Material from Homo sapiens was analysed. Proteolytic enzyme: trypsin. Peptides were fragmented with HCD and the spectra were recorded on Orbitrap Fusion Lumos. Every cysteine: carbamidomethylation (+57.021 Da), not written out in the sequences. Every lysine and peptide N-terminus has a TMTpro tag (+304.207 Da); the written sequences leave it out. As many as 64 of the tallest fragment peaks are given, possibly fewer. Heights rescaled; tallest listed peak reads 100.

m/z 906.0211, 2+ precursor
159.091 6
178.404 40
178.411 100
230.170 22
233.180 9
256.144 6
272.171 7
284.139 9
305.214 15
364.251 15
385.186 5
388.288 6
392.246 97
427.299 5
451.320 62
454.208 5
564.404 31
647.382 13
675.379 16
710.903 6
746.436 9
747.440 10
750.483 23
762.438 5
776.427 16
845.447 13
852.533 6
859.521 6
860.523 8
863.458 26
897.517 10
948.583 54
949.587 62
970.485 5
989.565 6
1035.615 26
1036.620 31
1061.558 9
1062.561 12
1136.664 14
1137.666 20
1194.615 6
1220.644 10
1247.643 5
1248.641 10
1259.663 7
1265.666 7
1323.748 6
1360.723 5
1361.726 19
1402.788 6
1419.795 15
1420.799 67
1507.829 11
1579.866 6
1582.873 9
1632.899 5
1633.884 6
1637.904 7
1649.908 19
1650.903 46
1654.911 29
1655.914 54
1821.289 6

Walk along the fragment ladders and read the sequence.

At charge 2+, a precursor m/z of 906.0211 gives a neutral mass of 1810.028 Da.

y series, reading in from the C-terminus, initial value water plus a proton (19.018):
y1 451.320: +432.302 = K(+304.21)
y2 564.404: +113.084 = L/I
y3 750.483: +186.079 = W
y5 948.583: +198.100 = perhaps P + T (order unknown)
y6 1035.615: +87.032 = S
y7 1136.664: +101.049 = T
y9 1419.795: +283.131 = perhaps P + W (order unknown)
The last y ion falls 391.24 short of MH+, which corresponds to S with the terminal +304.21

b series, read from the N-terminus, starting from a proton (1.007):
b1 392.246: +391.239 = S with the terminal +304.21
b3 675.379: +283.133 = perhaps P + W (order unknown)
b4 776.427: +101.048 = T
b5 863.458: +87.031 = S
b7 1061.558: +198.100 = perhaps P + T (order unknown)
b8 1247.643: +186.085 = W
b9 1360.723: +113.080 = L/I
From the end of the b ladder to the whole peptide (MH+, less water): 432.30 = K(+304.21)

What the steps support is S[283.133]TS[198.100]WLK; they leave the rest open. Mass does not tell L from I, so L stands for either.

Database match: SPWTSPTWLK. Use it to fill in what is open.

The gap of 283.133 is PW, calculated 283.132.
The gap of 198.100 is PT, calculated 198.100.
Its calculated mass is 1810.027 Da, and the precursor gives 1810.028.

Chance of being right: 99%
Fragment matches: [(159.091, "immonium W"), (305.214, "tag ion"), (364.251, "a1"), (385.186, "internal PWT"), (392.246, "b1"), (451.320, "y1"), (564.404, "y2"), (647.382, "a3"), (675.379, "b3"), (750.483, "y3"), (776.427, "b4"), (845.447, "b5-H2O"), (863.458, "b5"), (948.583, "y5"), (949.587, "y5 M+1"), (1035.615, "y6"), (1036.620, "y6 M+1"), (1061.558, "b7"), (1136.664, "y7"), (1247.643, "b8"), (1360.723, "b9"), (1419.795, "y9")]